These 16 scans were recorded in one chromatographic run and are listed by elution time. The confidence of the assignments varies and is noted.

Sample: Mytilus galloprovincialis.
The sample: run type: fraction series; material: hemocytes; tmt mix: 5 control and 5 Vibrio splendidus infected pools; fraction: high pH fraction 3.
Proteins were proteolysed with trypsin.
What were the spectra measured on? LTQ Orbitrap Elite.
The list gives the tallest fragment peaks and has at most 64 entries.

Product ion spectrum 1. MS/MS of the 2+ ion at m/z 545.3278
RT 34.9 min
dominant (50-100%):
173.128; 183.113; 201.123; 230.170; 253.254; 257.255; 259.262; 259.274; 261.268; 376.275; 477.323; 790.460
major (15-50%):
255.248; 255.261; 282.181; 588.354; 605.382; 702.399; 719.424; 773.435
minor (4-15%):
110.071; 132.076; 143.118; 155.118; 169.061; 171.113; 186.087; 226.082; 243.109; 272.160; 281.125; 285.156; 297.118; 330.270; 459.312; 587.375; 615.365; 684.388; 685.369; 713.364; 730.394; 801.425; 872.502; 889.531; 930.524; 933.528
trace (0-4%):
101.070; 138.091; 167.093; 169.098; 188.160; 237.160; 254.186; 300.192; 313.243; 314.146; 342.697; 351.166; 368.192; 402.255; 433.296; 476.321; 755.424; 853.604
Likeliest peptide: VTVANQTK[TMT6plex]
Est. probability: 0.99
Formula: C44[13C]4H85N12[15N]O15
Explained peaks: 101.070 -> Q immonium, 143.118 -> int. VA-CO, 171.113 -> int. VA, 173.128 -> a2, 183.113 -> b2-H2O, 186.087 -> int. AN, 201.123 -> b2, 230.170 -> tag ion, 243.109 -> int. NQ, 272.160 -> int. TVA, 282.181 -> b3-H2O, 285.156 -> int. VAN, 300.192 -> b3, 314.146 -> int. ANQ, 376.275 -> y1, 459.312 -> y2-H2O, 477.323 -> y2, 587.375 -> y3-H2O, 588.354 -> y3-NH3, 605.382 -> y3, 702.399 -> y4-NH3, 719.424 -> y4, 773.435 -> y5-NH3, 790.460 -> y5, 872.502 -> y6-NH3, 889.531 -> y6

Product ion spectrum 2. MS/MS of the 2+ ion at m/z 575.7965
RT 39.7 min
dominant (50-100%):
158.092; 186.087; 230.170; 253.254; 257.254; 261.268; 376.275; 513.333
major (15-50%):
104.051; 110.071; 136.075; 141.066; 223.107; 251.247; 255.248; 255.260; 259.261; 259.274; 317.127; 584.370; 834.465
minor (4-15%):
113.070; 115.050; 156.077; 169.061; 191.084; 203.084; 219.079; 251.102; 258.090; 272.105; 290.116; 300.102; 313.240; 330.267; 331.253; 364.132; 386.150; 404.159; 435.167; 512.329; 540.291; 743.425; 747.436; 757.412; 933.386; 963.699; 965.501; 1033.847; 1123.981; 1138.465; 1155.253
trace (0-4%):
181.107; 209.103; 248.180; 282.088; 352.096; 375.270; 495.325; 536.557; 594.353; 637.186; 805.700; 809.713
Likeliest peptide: NAMSYAHK[TMT6plex]
Est. probability: 0.99
Formula: C47[13C]4H80N13[15N]O14S
Explained peaks: 104.051 -> M immonium, 110.071 -> H immonium, 136.075 -> Y immonium, 158.092 -> a2, 169.061 -> b2-NH3, 181.107 -> int. AH-CO, 186.087 -> b2, 191.084 -> int. MS-CO, 203.084 -> int. AM, 209.103 -> int. AH, 219.079 -> int. MS, 223.107 -> int. SY-CO, 230.170 -> tag ion, 251.102 -> int. SY, 272.105 -> int. AMS-H2O, 290.116 -> int. AMS, 300.102 -> b3-NH3, 317.127 -> b3, 376.275 -> y1, 386.150 -> b4-H2O, 404.159 -> b4, 495.325 -> y2-H2O, 513.333 -> y2, 584.370 -> y3, 747.436 -> y4, 834.465 -> y5, 965.501 -> y6

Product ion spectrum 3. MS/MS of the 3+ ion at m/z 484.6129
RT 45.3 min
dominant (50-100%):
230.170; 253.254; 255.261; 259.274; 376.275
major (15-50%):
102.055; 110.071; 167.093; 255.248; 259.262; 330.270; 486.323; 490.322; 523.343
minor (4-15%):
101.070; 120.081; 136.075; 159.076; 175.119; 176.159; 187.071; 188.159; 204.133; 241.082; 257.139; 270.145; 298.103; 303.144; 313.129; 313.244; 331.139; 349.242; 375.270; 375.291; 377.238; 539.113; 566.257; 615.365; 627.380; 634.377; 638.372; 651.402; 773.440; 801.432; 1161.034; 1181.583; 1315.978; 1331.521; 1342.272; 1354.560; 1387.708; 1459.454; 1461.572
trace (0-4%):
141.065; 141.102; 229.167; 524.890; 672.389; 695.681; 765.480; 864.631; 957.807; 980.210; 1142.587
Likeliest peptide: K[TMT6plex]QEGEQFK[TMT6plex]
Est. probability: 0.90
Formula: C59[13C]8H108N14[15N]2O19
Explained peaks: 101.070 -> Q immonium, 102.055 -> E immonium, 120.081 -> F immonium, 230.170 -> tag ion, 330.270 -> a1, 376.275 -> y1, 486.323 -> b2, 523.343 -> y2, 615.365 -> b3, 634.377 -> y3-NH3, 651.402 -> y3, 672.389 -> b4, 773.440 -> a5, 801.432 -> b5

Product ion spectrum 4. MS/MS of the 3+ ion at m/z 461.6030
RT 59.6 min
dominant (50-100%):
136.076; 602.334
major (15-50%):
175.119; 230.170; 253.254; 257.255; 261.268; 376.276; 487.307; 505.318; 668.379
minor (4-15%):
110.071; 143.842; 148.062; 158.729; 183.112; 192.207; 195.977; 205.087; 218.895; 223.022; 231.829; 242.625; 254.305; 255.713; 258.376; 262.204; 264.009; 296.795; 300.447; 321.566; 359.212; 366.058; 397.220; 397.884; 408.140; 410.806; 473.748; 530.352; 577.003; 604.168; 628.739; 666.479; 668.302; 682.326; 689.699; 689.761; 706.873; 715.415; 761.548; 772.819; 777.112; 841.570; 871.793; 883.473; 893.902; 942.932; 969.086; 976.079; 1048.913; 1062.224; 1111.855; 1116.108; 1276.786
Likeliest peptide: K[TMT6plex]EDLYEK[TMT6plex]
Est. probability: 0.75
Explained peaks: 136.076 -> Y immonium, 230.170 -> tag ion, 376.276 -> y1, 487.307 -> b2, 505.318 -> y2, 602.334 -> b3, 668.379 -> y3, 715.415 -> b4

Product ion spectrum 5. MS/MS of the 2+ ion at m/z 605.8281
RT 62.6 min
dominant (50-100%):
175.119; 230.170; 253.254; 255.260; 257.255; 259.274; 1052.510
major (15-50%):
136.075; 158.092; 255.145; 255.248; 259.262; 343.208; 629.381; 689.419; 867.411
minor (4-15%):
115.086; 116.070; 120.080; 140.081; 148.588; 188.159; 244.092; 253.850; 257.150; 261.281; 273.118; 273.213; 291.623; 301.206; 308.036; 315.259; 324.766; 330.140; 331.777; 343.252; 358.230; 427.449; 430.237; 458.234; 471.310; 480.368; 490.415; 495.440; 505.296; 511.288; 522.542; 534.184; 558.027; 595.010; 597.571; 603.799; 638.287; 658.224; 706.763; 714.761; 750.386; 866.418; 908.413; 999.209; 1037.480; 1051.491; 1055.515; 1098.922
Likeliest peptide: [TMT6plex]-LQTGYAGDR isolated at M+1
Est. probability: 0.99
Formula: C49[13C]4H85N14[15N]O17
Explained peaks: 136.075 -> Y immonium, 158.092 -> y1-NH3, 175.119 -> y1, 230.170 -> tag ion, 273.118 -> y2-NH3, 315.259 -> a1, 330.140 -> y3-NH3, 343.252 -> b1, 471.310 -> b2, 629.381 -> b4, 638.287 -> y6

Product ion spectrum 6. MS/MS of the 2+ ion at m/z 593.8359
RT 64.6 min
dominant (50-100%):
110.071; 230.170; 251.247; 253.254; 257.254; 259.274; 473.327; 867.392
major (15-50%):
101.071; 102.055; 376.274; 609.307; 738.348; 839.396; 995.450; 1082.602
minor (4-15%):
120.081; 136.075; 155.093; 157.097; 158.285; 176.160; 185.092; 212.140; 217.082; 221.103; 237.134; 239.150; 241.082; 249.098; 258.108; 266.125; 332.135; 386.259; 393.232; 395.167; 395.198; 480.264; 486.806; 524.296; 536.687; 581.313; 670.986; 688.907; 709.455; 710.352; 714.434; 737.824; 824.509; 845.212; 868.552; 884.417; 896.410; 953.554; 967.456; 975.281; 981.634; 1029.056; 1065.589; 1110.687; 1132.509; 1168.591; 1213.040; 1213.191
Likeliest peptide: QHITETTK[TMT6plex]
Est. probability: 0.45
Explained peaks: 101.071 -> a1, 102.055 -> E immonium, 110.071 -> H immonium, 249.098 -> b2-NH3, 266.125 -> b2, 376.274 -> y1, 480.264 -> b4, 581.313 -> a5, 609.307 -> b5, 710.352 -> b6

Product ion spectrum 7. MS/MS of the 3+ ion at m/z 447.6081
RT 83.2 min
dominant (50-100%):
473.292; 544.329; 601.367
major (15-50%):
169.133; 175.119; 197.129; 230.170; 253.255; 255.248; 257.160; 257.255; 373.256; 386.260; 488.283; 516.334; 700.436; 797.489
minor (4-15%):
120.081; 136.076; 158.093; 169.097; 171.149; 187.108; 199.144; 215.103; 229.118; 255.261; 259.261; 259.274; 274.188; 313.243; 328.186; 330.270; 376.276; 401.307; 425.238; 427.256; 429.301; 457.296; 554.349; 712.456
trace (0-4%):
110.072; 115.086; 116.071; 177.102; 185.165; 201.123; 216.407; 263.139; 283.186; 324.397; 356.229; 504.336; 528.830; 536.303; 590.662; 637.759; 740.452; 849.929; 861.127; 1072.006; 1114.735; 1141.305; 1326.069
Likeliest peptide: DK[TMT6plex]APVIDVVR
Est. probability: 0.99
Formula: C57[13C]4H106N15[15N]O17
Explained peaks: 158.093 -> y1-NH3, 169.097 -> int. AP, 169.133 -> int. PV-CO, 171.149 -> int. VV-CO, 175.119 -> y1, 187.108 -> int. DV-CO, 197.129 -> int. PV, 199.144 -> int. VV, 201.123 -> int. ID-CO, 215.103 -> int. DV, 229.118 -> int. ID, 230.170 -> tag ion, 257.160 -> y2-NH3, 274.188 -> y2, 328.186 -> int. VID, 356.229 -> y3-NH3, 373.256 -> y3, 401.307 -> int. K[TMT6plex]A-CO, 425.238 -> int. PVID, 427.256 -> int. VIDV, 429.301 -> int. K[TMT6plex]A, 473.292 -> b2, 488.283 -> y4, 516.334 -> a3, 544.329 -> b3, 601.367 -> y5, 700.436 -> y6, 712.456 -> a5, 740.452 -> b5, 797.489 -> y7

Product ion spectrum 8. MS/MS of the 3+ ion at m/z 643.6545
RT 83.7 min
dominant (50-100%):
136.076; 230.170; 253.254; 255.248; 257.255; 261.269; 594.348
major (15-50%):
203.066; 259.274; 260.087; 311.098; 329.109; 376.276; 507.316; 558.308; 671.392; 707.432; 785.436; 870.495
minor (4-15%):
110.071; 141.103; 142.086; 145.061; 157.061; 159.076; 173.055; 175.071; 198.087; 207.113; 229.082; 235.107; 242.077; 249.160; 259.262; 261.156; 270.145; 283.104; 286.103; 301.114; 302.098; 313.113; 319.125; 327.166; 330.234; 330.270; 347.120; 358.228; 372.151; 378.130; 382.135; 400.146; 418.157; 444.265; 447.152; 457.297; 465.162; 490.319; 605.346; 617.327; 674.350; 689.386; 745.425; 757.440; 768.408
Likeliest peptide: [TMT6plex]-QVC[Carbamidomethyl]GVN[Deamidated]GESYDNK[TMT6plex]
Est. probability: 0.60
Explained peaks: 136.076 -> Y immonium, 230.170 -> tag ion, 330.234 -> a1, 358.228 -> b1, 376.276 -> y1, 457.297 -> b2, 490.319 -> y2, 605.346 -> y3, 617.327 -> b3, 674.350 -> b4, 768.408 -> y4

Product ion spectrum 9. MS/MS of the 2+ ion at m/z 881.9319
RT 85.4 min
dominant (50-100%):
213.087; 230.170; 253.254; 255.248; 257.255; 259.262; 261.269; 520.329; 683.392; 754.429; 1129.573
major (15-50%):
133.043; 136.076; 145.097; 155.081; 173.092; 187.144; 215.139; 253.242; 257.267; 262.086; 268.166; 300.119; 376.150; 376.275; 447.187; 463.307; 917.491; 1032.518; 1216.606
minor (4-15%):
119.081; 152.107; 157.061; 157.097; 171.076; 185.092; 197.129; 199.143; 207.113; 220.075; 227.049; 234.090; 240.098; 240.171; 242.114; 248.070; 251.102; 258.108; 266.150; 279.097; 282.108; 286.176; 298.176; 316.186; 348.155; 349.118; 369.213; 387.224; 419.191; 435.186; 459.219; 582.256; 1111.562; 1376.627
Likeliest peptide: ATLTC[Carbamidomethyl]SPDYAYGSK[TMT6plex]
Est. probability: 0.99
Formula: C74[13C]4H120N17[15N]O26S
Explained peaks: 133.043 -> C(cam) immonium, 136.076 -> Y immonium, 145.097 -> a2, 155.081 -> b2-H2O, 173.092 -> b2, 230.170 -> tag ion, 268.166 -> b3-H2O, 282.108 -> int. SPD-H2O, 286.176 -> b3, 298.176 -> int. TLT-H2O, 300.119 -> int. SPD, 316.186 -> int. TLT, 349.118 -> int. TC[Carbamidomethyl]S, 369.213 -> b4-H2O, 376.150 -> int. PDY, 376.275 -> y1, 387.224 -> b4, 447.187 -> int. PDYA, 463.307 -> y2, 520.329 -> y3, 683.392 -> y4, 754.429 -> y5, 917.491 -> y6, 1032.518 -> y7, 1111.562 -> y8-H2O, 1129.573 -> y8, 1216.606 -> y9, 1376.627 -> y10

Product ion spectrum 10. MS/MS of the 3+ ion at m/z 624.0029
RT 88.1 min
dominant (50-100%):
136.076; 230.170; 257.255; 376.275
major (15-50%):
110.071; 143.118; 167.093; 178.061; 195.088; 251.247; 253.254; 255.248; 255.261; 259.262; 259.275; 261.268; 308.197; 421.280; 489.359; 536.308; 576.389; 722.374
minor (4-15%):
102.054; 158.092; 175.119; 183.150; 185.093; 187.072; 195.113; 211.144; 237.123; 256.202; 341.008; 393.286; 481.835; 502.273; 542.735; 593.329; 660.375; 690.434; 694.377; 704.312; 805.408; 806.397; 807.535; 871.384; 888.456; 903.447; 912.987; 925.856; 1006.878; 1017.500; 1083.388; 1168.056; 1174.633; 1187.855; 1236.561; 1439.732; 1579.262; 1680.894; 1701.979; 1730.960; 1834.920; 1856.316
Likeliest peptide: GHPPIIDGETYNSIK[TMT6plex]
Est. probability: 0.99
Formula: C81[13C]4H133N20[15N]O26
Explained peaks: 102.054 -> E immonium, 110.071 -> H immonium, 136.076 -> Y immonium, 167.093 -> a2, 195.088 -> b2, 230.170 -> tag ion, 308.197 -> int. PPI, 376.275 -> y1, 421.280 -> int. PPII, 489.359 -> y2, 502.273 -> b5, 536.308 -> int. PPIID, 576.389 -> y3, 593.329 -> int. PPIIDG, 690.434 -> y4, 1017.500 -> b10

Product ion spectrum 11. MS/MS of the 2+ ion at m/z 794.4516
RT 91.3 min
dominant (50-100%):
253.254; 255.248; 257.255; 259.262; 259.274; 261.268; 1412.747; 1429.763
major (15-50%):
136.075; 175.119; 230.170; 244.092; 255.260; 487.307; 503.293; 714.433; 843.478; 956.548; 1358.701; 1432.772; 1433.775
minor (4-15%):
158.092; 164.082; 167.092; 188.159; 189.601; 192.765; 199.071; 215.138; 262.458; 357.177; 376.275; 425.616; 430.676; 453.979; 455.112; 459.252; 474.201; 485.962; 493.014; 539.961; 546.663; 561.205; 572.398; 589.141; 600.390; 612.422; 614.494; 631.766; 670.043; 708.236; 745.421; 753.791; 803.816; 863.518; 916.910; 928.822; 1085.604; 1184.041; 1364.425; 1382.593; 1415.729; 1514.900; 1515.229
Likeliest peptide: EK[TMT6plex]LNELENTLR
Est. probability: 0.99
Formula: C65[13C]4H119N18[15N]O23
Explained peaks: 158.092 -> y1-NH3, 175.119 -> y1, 230.170 -> tag ion, 487.307 -> b2, 503.293 -> y4, 572.398 -> a3, 600.390 -> b3, 714.433 -> b4, 745.421 -> y6, 843.478 -> b5, 1085.604 -> b7

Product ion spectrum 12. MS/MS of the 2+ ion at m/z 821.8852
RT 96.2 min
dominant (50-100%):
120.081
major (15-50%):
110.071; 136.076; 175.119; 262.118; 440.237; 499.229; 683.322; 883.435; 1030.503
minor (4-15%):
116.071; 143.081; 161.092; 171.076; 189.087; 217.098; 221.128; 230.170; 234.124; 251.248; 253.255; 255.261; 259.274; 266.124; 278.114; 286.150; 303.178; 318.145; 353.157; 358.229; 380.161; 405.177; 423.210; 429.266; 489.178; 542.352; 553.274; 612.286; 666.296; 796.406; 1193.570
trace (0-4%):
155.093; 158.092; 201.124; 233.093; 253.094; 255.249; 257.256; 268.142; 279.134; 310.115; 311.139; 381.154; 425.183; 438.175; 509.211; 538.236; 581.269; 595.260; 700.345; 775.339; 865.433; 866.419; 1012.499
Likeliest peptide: STFNYFSIAGDHQR
Est. probability: 0.99
Formula: C73H103N21O23
Explained peaks: 110.071 -> H immonium, 120.081 -> F immonium, 136.076 -> Y immonium, 158.092 -> y1-NH3, 161.092 -> a2, 171.076 -> b2-H2O, 175.119 -> y1, 189.087 -> b2, 201.124 -> int. SI, 234.124 -> int. FN-CO, 253.094 -> int. DH, 262.118 -> int. FN, 266.124 -> int. HQ, 278.114 -> int. NY, 286.150 -> y2-NH3, 303.178 -> y2, 310.115 -> int. GDH, 311.139 -> int. YF, 318.145 -> b3-H2O, 381.154 -> int. DHQ, 423.210 -> y3-NH3, 425.183 -> int. FNY, 438.175 -> int. GDHQ, 440.237 -> y3, 538.236 -> y4-NH3, 612.286 -> y5, 666.296 -> y6-NH3, 683.322 -> y6, 796.406 -> y7, 865.433 -> y8-H2O, 866.419 -> y8-NH3, 883.435 -> y8, 1012.499 -> y9-H2O, 1030.503 -> y9, 1193.570 -> y10

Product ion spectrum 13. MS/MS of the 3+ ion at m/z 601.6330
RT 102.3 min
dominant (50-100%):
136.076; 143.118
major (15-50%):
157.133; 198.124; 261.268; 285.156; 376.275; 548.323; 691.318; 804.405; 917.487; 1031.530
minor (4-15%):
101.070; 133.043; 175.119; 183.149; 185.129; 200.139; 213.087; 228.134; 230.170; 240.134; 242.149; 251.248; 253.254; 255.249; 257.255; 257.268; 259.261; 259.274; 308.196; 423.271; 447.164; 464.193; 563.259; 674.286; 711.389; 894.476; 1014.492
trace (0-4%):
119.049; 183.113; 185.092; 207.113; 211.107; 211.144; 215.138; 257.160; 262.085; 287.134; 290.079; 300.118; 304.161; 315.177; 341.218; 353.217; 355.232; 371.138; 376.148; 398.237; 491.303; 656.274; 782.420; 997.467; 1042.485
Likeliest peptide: AILTC[Carbamidomethyl]SPDYAYGDK[TMT6plex]
Est. probability: 0.85
Formula: C77[13C]4H124N17[15N]O26S
Explained peaks: 133.043 -> C(cam) immonium, 136.076 -> Y immonium, 157.133 -> a2, 185.129 -> b2, 230.170 -> tag ion, 300.118 -> int. SPD, 376.148 -> int. PDY, 376.275 -> y1, 491.303 -> y2, 548.323 -> y3, 711.389 -> y4, 782.420 -> y5

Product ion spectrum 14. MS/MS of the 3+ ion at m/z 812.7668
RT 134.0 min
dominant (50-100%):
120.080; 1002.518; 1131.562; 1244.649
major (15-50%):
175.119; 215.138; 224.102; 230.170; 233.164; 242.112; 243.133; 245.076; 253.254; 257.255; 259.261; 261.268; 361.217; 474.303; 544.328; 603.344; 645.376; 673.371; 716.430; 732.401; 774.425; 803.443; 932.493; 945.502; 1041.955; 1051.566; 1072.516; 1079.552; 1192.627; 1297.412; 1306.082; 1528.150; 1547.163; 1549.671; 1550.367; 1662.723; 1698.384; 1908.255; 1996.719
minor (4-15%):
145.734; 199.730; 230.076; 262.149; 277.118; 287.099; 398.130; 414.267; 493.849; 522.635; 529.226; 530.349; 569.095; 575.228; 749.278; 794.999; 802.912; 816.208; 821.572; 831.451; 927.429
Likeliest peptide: ASTAK[TMT6plex]DEFLLEGNDIELVSR
Est. probability: 0.99
Formula: C103[13C]4H175N26[15N]O37
Explained peaks: 120.080 -> F immonium, 175.119 -> y1, 215.138 -> int. LE-CO, 230.076 -> int. ND, 230.170 -> tag ion, 242.112 -> b3-H2O, 243.133 -> int. LE, 245.076 -> int. DE, 262.149 -> y2, 277.118 -> int. EF, 287.099 -> int. GND, 361.217 -> y3, 474.303 -> y4, 530.349 -> int. TAK[TMT6plex], 544.328 -> int. AK[TMT6plex]D, 603.344 -> y5, 645.376 -> int. TAK[TMT6plex]D, 673.371 -> int. AK[TMT6plex]DE, 716.430 -> y6, 803.443 -> b6, 831.451 -> y7, 932.493 -> b7, 945.502 -> y8, 1002.518 -> y9, 1051.566 -> a8, 1079.552 -> b8, 1131.562 -> y10, 1192.627 -> b9, 1244.649 -> y11

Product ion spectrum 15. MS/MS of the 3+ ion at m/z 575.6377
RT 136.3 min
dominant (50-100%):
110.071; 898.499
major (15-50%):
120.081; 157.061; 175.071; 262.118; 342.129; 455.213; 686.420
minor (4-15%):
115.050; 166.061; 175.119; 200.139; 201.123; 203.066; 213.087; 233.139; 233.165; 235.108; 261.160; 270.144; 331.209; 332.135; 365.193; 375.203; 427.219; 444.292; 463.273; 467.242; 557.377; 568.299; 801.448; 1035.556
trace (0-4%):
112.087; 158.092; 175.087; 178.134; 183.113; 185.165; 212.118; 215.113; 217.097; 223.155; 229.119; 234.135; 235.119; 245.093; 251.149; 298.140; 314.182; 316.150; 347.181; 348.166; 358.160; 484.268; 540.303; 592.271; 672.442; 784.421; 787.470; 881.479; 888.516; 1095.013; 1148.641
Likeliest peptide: SDLFNIHPDEIIVGR
Est. probability: 0.99
Formula: C77H121N21O24
Explained peaks: 110.071 -> H immonium, 112.087 -> R-NH3 immonium, 120.081 -> F immonium, 158.092 -> y1-NH3, 175.071 -> a2, 175.119 -> y1, 201.123 -> int. DL-CO, 203.066 -> b2, 213.087 -> int. PD, 215.113 -> y2-NH3, 223.155 -> int. IH-CO, 229.119 -> int. DL, 233.165 -> int. LF-CO, 235.119 -> int. HP, 251.149 -> int. IH, 261.160 -> int. LF, 262.118 -> int. FN, 298.140 -> b3-H2O, 314.182 -> y3-NH3, 316.150 -> b3, 331.209 -> y3, 342.129 -> int. PDE, 358.160 -> int. DEI, 365.193 -> int. NIH, 375.203 -> int. LFN, 444.292 -> y4, 455.213 -> int. PDEI, 557.377 -> y5, 568.299 -> int. PDEII, 686.420 -> y6, 784.421 -> y7-NH3, 801.448 -> y7, 881.479 -> y8-NH3, 898.499 -> y8, 1035.556 -> y9, 1148.641 -> y10

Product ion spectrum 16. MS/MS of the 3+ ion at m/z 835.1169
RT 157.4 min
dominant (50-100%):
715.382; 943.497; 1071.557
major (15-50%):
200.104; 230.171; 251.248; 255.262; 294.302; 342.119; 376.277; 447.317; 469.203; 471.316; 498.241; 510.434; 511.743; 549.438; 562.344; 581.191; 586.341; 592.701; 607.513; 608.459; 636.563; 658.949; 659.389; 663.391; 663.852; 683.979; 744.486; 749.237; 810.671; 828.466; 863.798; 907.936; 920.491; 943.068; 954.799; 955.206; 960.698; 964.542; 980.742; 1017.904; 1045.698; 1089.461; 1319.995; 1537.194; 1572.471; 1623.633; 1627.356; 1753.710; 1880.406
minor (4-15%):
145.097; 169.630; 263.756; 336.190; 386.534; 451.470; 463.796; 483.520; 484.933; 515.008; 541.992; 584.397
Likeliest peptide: [TMT6plex]-LQN[Deamidated]ELDQVTAQLEQTDAK[TMT6plex]
Est. probability: 0.99
Formula: C101[13C]8H181N25[15N]2O39
Explained peaks: 230.171 -> tag ion, 376.277 -> y1, 447.317 -> y2, 471.316 -> b2, 562.344 -> y3, 586.341 -> b3, 663.391 -> y4, 715.382 -> b4, 828.466 -> b5, 920.491 -> y6, 943.497 -> b6, 1071.557 -> b7